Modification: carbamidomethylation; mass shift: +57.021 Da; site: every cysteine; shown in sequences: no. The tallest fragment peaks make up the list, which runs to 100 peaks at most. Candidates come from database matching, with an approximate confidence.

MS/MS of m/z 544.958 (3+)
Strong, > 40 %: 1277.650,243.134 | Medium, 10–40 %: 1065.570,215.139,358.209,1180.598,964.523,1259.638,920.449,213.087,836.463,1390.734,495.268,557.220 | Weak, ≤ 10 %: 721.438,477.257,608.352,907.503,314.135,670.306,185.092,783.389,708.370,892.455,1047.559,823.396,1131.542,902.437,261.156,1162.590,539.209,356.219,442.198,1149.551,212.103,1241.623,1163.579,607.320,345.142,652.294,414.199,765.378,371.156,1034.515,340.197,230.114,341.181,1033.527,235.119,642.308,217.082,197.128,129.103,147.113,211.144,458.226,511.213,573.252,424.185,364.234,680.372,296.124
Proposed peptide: LEIPDTGADIIHPNK
Assignment confidence: 0.99
Alternative assignments: nothing close
Modified residues: none | Elemental formula: C72H117N19O24 | Calculated monoisotopic mass: 1631.8519 Da | From protein: Queuosine 5'-phosphate N-glycosylase/hydrolase (LOC113496448, A0A7E5VT09) | Protein positions: 45-59 | Taxon: Trichoplusia ni | Measured neutral mass: 1631.852 Da | Order not fixed by the main ion series: L1-E2
Explained peaks:
| m/z | ion |
|---|---|
| 129.103 | y1-H2O |
| 147.113 | y1 |
| 185.092 | PD-CO internal |
| 211.144 | IP internal |
| 212.103 | PN internal |
| 213.087 | PD internal |
| 215.139 | a2 |
| 217.082 | DT internal |
| 230.114 | TGA internal |
| 235.119 | HP internal |
| 243.134 | b2 |
| 261.156 | y2 |
| 296.124 | PDT-H2O internal |
| 314.135 | PDT internal |
| 340.197 | y3-H2O |
| 341.181 | y3-NH3 |
| 345.142 | DTGA internal |
| 356.219 | b3 |
| 358.209 | y3 |
| 364.234 | IIH internal |
| 371.156 | PDTG internal |
| 477.257 | y4-H2O |
| 495.268 | y4 |
| 557.220 | PDTGAD internal |
| 608.352 | y5 |
| 721.438 | y6 |
| 836.463 | y7 |
| 907.503 | y8 |
| 964.523 | y9 |
| 1047.559 | y10-H2O |
| 1065.570 | y10 |
| 1162.590 | y11-H2O |
| 1163.579 | y11-NH3 |
| 1180.598 | y11 |
| 1259.638 | y12-H2O |
| 1277.650 | y12 |
| 1390.734 | y13 |

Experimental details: The study's record names Spodoptera frugiperda and Trichoplusia ni. Sample details: strain: High Five; material: cells; extract: tryptic peptides, high pH reversed-phase prefractionated; method: MaxQuant Andromeda peak list, HCD FTMS. Digested with trypsin. Where isotope peaks gave a fragment's charge, it was converted to its singly charged m/z.